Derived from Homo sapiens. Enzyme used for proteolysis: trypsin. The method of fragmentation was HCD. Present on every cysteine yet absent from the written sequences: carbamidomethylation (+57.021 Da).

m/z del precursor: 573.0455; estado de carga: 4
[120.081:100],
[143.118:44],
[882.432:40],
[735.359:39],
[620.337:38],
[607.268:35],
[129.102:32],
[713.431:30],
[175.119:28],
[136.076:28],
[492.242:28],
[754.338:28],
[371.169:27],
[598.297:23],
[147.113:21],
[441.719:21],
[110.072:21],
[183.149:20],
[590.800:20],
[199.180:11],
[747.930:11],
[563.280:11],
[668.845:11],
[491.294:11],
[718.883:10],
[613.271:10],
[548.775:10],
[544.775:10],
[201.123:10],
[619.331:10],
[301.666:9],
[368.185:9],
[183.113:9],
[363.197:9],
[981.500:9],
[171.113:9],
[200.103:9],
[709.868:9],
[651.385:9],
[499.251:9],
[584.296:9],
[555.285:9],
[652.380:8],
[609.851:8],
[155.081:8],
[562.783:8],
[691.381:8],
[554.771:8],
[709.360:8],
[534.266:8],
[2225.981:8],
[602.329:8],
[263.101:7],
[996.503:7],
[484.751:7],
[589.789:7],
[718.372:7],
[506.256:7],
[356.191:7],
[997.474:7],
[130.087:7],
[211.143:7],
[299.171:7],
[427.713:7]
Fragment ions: 110.072 = immonium H | 120.081 = immonium F | 129.102 = y1-H2O | 130.087 = y1-NH3 | 136.076 = immonium Y | 143.118 = internal VA-CO | 147.113 = y1 | 155.081 = internal PG | 171.113 = internal VA | 183.149 = a2 | 200.103 = internal AGA | 211.143 = b2 | 263.101 = internal FD | 299.171 = internal VAGA | 301.666 = y5-H2O++ | 368.185 = y6++ | 427.713 = b8++ | 441.719 = y7++ | 491.294 = y4 | 506.256 = y19++++ | 544.775 = y21++++ | 555.285 = b11++ | 590.800 = b12++ | 602.329 = y5-H2O | 613.271 = internal PGYASH | 620.337 = y5 | 668.845 = y13++ | 709.868 = y14-NH3++ | 718.372 = y14++ | 735.359 = y6 | 882.432 = y7 | 981.500 = y8
Leading candidate: LPGYASHQVGVAGAVFDESTRK
Probability correct: 0.99
Formula: C101H157N29O32; Precursor error: -0.9 ppm; Backbone bonds with an ion: 13 of 21; Organism: Homo sapiens; Observed mass: 2288.153 Da; Order not fixed by the main ion series: Y4-Q8, G10-V11, G13-A14, S19-R21